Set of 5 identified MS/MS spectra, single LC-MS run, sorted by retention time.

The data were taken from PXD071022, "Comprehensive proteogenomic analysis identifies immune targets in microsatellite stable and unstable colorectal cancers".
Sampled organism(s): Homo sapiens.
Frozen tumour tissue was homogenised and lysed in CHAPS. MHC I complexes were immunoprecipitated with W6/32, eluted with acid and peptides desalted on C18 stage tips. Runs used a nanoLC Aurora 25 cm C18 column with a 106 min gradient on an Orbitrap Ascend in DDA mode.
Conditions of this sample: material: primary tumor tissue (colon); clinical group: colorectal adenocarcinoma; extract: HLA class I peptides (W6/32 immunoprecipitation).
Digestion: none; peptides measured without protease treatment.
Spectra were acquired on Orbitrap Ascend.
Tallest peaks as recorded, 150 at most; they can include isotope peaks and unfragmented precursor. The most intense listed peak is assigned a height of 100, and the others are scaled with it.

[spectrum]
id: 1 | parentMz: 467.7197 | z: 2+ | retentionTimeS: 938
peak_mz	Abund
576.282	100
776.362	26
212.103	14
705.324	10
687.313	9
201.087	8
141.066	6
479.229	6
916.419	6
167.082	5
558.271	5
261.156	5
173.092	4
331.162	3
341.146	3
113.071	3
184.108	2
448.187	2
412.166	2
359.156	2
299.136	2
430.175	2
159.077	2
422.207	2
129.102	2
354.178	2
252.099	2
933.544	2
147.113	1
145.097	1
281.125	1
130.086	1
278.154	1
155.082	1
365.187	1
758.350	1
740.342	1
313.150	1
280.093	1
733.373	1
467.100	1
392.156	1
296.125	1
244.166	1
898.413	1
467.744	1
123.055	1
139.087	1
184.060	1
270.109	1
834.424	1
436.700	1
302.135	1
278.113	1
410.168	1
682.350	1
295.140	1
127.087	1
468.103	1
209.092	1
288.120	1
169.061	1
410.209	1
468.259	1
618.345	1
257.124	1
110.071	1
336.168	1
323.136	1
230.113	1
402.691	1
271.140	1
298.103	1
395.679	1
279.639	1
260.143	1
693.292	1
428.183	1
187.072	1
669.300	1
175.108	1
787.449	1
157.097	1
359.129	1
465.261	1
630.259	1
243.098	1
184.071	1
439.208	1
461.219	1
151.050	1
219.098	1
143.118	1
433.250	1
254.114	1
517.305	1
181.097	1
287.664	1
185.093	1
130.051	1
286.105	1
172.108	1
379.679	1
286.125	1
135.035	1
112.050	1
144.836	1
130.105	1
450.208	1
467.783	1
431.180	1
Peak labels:
147.113  y1
278.154  y2
365.187  y3
422.207  y4
479.229  y5
576.282  y6
705.324  y7
776.362  y8
439.208  y9^2+
159.077  b2
230.113  b3
359.156  b4
129.102  y1-18
130.086  y1-17
260.143  y2-18
461.219  y5-18
558.271  y6-18
279.639  y6-18^2+
687.313  y7-18
758.350  y8-18
379.679  y8-18^2+
141.066  b2-18
212.103  b3-18
341.146  b4-18
331.162  a4
127.087  internal PG-28
145.097  internal TA-28
155.082  internal PG
173.092  internal TA
201.087  internal AE
299.136  internal PGGS
302.135  internal TAE
430.175  internal PGGSM
130.105  y1-18 isotope
431.180  internal PGGSM isotope
Proposed peptides:
#1 GTAEPGGSMK, secure, 99%

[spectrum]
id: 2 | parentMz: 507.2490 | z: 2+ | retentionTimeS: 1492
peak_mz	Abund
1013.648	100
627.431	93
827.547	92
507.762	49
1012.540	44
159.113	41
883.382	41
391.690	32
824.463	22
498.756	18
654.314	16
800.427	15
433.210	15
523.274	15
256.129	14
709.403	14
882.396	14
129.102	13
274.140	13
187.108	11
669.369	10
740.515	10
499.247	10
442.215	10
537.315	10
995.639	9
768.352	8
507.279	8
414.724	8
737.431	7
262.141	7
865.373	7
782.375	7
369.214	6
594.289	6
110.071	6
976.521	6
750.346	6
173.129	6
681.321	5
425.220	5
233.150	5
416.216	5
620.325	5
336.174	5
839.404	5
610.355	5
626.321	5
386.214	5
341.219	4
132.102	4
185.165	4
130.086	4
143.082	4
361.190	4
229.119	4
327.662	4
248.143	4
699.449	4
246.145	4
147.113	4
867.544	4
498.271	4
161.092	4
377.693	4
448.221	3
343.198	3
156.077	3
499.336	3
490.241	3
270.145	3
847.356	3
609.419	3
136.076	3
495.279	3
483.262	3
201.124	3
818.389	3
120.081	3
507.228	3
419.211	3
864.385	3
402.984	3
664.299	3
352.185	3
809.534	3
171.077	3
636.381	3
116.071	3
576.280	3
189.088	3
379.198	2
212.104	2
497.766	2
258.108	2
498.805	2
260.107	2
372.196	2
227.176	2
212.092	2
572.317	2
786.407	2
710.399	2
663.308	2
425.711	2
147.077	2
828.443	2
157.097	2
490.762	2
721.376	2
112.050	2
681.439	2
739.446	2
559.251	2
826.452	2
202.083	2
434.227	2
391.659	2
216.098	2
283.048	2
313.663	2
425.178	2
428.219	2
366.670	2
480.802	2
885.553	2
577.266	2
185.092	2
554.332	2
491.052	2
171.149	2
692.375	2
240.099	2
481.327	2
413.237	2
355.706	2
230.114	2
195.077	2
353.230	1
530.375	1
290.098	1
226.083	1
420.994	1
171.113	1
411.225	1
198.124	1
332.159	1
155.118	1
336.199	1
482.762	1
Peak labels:
132.102  y1
246.145  y2
379.198  b3
594.289  b5
681.321  b6
768.352  b7
882.396  b8
229.119  y2-17
198.124  b2-18
361.190  b3-18
448.221  b4-18
576.280  b5-18
577.266  b5-17
663.308  b6-18
664.299  b6-17
332.159  b6-18^2+
750.346  b7-18
864.385  b8-18
865.373  b8-17
136.076  immonium Y
Proposed peptides:
#1 KSYSQSSNL, probable, 90%
Probable co-eluting peptide: SVSLPVRKK, charge 2, m/z 507.33; its peaks: y1 147.113, b2 187.108, b3 274.140, y4 530.375, y5 627.431, b7 739.446, y6 740.515, y7 827.547, b8 867.544

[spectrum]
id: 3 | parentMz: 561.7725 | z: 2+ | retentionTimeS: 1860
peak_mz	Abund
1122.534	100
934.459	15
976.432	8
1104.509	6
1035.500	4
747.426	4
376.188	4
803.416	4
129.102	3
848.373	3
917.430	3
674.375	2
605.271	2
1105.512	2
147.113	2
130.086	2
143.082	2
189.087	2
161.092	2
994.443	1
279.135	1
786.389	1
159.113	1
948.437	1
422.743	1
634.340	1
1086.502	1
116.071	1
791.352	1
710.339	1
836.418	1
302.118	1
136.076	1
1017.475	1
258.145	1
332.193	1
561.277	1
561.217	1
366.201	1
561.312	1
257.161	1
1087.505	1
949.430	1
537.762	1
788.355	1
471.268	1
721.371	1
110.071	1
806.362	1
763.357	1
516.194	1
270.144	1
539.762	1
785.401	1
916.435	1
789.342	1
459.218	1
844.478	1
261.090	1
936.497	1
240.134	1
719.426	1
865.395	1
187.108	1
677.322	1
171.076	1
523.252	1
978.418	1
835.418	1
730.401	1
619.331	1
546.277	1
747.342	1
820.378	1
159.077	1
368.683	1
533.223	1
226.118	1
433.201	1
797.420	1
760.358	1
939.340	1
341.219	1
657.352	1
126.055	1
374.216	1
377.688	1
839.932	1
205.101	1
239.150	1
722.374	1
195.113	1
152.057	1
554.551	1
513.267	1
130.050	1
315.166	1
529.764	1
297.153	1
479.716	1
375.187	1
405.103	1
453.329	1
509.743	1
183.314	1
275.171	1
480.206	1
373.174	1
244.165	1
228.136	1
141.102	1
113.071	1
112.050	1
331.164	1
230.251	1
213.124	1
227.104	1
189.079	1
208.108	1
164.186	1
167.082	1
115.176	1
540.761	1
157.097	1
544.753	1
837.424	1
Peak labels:
147.113  y1
275.171  y2
332.193  y3
674.375  y5
803.416  y6
934.459  y7
1035.500  y8
189.087  b2
605.271  b5
791.352  b6
848.373  b7
976.432  b8
129.102  y1-18
130.086  y1-17
257.161  y2-18
258.145  y2-17
315.166  y3-17
657.352  y5-17
785.401  y6-18
786.389  y6-17
917.430  y7-17
459.218  y7-17^2+
509.743  y8-17^2+
171.076  b2-18
302.118  b3-18
479.716  b8-18^2+
480.206  b8-17^2+
161.092  a2
763.357  a6
820.378  a7
948.437  a8
1122.534  precursor
Proposed peptides:
#1 STMERWGQK, secure, 99%

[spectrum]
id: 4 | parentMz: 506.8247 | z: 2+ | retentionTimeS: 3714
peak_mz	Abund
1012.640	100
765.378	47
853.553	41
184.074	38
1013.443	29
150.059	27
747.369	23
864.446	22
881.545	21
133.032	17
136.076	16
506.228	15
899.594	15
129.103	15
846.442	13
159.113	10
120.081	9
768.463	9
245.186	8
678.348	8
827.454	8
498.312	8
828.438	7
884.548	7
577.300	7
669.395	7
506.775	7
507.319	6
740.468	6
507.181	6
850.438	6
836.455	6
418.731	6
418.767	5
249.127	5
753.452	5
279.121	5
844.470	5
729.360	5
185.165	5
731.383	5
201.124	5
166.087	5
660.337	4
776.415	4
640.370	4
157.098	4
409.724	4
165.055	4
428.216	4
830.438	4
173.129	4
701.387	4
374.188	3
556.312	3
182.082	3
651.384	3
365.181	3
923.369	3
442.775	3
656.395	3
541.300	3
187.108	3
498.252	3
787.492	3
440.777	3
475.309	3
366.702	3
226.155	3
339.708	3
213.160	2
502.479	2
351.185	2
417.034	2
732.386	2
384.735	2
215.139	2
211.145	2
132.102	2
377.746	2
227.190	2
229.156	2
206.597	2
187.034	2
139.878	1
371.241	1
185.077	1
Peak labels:
132.102  y1
245.186  y2
787.492  y7
884.548  y8
442.775  y8^2+
226.155  b2
428.216  b4
556.312  b5
669.395  b6
768.463  b7
384.735  b7^2+
881.545  b8
651.384  b6-18
740.468  a7
853.553  a8
498.312  precursor-17^2+
1012.640  precursor
Proposed peptides:
#1 KPDSKIVLL, probable, 90%
Probable co-eluting peptide: YGKDLTSVM, charge 2, m/z 507.25; its peaks: y1 150.059, y2 249.127, b5 577.300, b6 678.348, b7 765.378, y8 850.438, b8 864.446

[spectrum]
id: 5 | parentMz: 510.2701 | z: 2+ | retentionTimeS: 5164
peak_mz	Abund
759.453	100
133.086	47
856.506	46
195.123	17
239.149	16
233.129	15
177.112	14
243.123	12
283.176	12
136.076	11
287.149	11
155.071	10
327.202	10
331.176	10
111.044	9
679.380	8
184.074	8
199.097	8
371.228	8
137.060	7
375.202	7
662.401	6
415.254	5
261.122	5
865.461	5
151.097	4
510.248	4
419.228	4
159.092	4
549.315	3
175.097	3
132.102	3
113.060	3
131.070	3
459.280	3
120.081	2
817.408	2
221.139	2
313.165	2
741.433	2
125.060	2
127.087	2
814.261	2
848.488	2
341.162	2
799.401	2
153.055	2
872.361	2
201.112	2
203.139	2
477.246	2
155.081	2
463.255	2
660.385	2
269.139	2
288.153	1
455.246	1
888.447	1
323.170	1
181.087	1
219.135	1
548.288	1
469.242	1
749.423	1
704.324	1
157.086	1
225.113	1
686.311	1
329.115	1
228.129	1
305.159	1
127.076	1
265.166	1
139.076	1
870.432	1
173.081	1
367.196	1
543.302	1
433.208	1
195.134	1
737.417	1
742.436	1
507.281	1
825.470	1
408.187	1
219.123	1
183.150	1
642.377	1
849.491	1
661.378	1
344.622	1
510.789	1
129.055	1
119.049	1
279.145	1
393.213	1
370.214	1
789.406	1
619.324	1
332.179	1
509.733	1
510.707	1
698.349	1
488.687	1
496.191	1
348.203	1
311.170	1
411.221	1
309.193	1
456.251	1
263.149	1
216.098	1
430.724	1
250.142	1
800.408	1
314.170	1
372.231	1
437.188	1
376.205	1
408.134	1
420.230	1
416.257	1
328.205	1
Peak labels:
132.102  y1
203.139  y2
469.242  y4
679.380  y6
865.461  y7
155.081  b2
341.162  b3
817.408  b7
888.447  b8
314.170  y3-18
799.401  b7-18
870.432  b8-18
127.087  a2
313.165  a3
789.406  a7
159.092  immonium W
800.408  b7-18 isotope
Proposed peptides:
#1 GPWPLHEAL, probable, 90%